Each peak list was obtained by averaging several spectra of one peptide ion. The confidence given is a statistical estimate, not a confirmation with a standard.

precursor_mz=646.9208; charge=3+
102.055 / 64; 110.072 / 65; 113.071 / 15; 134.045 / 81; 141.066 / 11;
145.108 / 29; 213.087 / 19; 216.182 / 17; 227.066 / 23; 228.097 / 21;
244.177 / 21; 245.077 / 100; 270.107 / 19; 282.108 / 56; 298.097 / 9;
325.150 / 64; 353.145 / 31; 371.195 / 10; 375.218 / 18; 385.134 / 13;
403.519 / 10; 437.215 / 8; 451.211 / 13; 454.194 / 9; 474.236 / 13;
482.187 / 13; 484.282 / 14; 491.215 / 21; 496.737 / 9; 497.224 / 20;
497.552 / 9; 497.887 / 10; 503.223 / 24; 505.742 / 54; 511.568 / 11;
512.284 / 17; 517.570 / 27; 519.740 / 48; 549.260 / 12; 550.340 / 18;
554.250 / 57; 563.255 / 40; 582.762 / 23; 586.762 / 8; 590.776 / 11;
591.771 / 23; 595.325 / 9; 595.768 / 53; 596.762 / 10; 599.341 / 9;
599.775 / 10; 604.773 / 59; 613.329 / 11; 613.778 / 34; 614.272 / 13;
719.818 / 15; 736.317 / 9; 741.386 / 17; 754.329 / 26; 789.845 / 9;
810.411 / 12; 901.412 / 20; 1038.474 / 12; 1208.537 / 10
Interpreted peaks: 134.045 -> y1 +D; 244.177 -> b1 +(itraq4)-V; 375.218 -> b2 +M; 613.329 -> b4 +HT; 741.386 -> b5 +Q; 371.195 -> b5 2+; 901.412 -> b6 +C(cam); 451.211 -> b6 2+; 1038.474 -> b7 +H; 519.740 -> b7 2+; 563.255 -> b8 2+ +S; 613.778 -> b9 2+ +T; 719.818 -> b11 2+ +PD; 245.077 -> y2-H2O; 554.250 -> b8-H2O 2+; 1208.537 -> b9-H2O; 604.773 -> b9-H2O 2+; 754.329 -> b12-H3PO4 2+; 789.845 -> b13-H3PO4 2+; 216.182 -> a1; 484.282 -> a3; 213.087 -> PD internal; 270.107 -> C(cam)H-CO internal; 298.097 -> C(cam)H internal; 385.134 -> C(cam)HS internal; 102.055 -> immonium E; 110.072 -> immonium H; 145.108 -> intact tag; 614.272 -> b9 2+ 13C
Proposed sequence: (itraq4)-VMHTQC(cam)HSTPDS(ph)AED (65%); else (itraq4)-VMHTQC(cam)HST(ph)PDSAED (20%); else (itraq4)-VMHTQC(cam)HS(ph)TPDSAED (10%)
The fragments leave the site open.
Protein: Alpha-2-HS-glycoprotein (Ahsg, P29699)
Protein's organism: Mus musculus

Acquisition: The material is from Mus musculus. MS2 fragmentation method: HCD.